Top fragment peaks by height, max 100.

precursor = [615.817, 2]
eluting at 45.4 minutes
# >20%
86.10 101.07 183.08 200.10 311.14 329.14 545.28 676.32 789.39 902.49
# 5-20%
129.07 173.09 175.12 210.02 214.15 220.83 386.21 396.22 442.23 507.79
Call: EAQIIMNAGQR (99%)
Molecular formula: C50H87N17O17S; Share of listed intensity explained: 88%; Protein: Protein translocase subunit SecA (secA, Q04J70); Organism: Streptococcus pneumoniae; Residues the ladder does not order: E1-Q3, N7-Q10
Identified fragments:
86.10,imm L/I
101.07,imm Q
129.07,int. AG
173.09,a2
175.12,y1
183.08,b2-H2O
200.10,int. AQ
311.14,b3-H2O
329.14,b3
442.23,b4
545.28,y5
676.32,y6
789.39,y7
902.49,y8

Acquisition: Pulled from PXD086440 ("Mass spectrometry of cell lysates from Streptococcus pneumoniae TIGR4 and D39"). Species listed for the study: Streptococcus pneumoniae TIGR4 and Streptococcus pneumoniae D39. Sample details: strain: D39; genotype: wild type; material: cell lysate; extract: size-exclusion fractions 4-5, >10 kDa, SDS-PAGE band. Digested with trypsin. Spectra from Q Exactive HF.